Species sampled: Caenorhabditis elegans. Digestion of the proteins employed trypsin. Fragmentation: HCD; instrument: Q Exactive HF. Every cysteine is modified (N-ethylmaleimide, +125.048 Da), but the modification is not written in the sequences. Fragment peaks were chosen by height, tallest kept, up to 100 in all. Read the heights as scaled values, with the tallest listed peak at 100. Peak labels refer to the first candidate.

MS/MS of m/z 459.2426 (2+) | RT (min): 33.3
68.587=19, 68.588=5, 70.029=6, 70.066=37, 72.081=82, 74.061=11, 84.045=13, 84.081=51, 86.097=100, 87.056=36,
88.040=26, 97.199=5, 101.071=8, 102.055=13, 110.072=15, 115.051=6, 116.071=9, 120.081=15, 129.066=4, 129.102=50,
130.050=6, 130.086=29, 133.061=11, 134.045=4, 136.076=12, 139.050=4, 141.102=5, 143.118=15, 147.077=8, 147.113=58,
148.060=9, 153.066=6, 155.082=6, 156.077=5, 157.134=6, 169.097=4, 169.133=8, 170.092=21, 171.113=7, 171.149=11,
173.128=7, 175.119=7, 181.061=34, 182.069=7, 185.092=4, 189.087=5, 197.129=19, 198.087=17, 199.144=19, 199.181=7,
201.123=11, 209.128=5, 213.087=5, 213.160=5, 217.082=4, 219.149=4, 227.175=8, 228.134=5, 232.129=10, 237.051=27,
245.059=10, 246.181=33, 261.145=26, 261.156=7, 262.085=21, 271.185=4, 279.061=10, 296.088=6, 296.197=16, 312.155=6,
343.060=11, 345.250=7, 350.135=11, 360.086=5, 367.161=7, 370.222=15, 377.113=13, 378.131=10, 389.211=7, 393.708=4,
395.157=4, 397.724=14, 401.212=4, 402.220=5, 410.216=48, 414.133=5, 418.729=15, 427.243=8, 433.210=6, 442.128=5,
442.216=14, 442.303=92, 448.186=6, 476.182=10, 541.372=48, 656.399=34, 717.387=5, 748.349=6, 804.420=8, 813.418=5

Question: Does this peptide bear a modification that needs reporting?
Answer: Yes. Mods: oxidation on M2.

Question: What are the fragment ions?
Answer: 70.07 [P immonium] | 72.08 [V immonium] | 84.08 [K-NH3 immonium] | 87.06 [a1] | 88.04 [D immonium] | 129.10 [y1-H2O] | 130.09 [y1-NH3] | 147.11 [y1] | 198.09 [b2-CH4SO] | 245.06 [b2-NH3] | 246.18 [y2] | 262.09 [b2] | 296.20 [int VPV] | 312.16 [int DVP] | 345.25 [y3] | 360.09 [b3-NH3] | 370.22 [y7-CH4SO 2+] | 377.11 [b3] | 393.71 [y7-NH3 2+] | 402.22 [y7 2+] | 427.24 [parent-CH4SO 2+] | 442.30 [y4] | 448.19 [a4] | 476.18 [b4] | 541.37 [y5] | 656.40 [y6]

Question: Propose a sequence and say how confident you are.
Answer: NM[Oxidation]DVPVVK (confidence 99%)